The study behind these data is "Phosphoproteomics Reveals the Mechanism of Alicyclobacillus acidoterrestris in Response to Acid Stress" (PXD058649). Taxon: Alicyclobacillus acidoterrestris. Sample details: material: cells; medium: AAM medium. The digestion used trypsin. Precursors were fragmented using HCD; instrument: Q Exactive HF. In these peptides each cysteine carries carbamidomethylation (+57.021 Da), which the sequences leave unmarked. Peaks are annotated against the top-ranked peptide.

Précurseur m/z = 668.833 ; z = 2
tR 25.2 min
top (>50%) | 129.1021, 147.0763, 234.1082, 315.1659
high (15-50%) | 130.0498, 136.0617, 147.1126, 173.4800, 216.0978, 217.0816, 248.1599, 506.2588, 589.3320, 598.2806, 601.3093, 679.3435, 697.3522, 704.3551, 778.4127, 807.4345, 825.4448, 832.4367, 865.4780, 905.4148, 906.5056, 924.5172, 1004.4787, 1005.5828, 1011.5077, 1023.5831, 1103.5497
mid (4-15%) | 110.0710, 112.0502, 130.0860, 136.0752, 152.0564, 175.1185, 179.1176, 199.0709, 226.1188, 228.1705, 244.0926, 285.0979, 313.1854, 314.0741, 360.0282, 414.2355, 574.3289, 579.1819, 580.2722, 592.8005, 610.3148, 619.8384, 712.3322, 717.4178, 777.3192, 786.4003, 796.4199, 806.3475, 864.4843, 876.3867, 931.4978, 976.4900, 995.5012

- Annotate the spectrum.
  {"y1": 147.08, "y2": 234.11, "b2": 228.17, "b7": 806.35, "b8": 905.41, "b9": 1004.48, "b10": 1103.55, "y1-17": 130.05, "y2-18": 216.10, "y2-17": 217.08, "y3-18": 315.17, "y4-18": 414.24, "y8-98": 786.40, "y10-98": 1011.51, "b8-98": 807.43, "b9-98": 906.51, "a9": 976.49, "parent-98(2+)": 619.84, "int. PQ": 226.12, "int. PQS(ph)GE": 579.18}

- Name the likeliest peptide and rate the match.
  KVPQS(ph)GEVVVSQ (probable)

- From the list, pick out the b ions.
  b2, b7, b8, b9 and b10.

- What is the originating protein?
  Uncharacterized protein (K1I37_21285, T0BTL8), residues 225 to 236.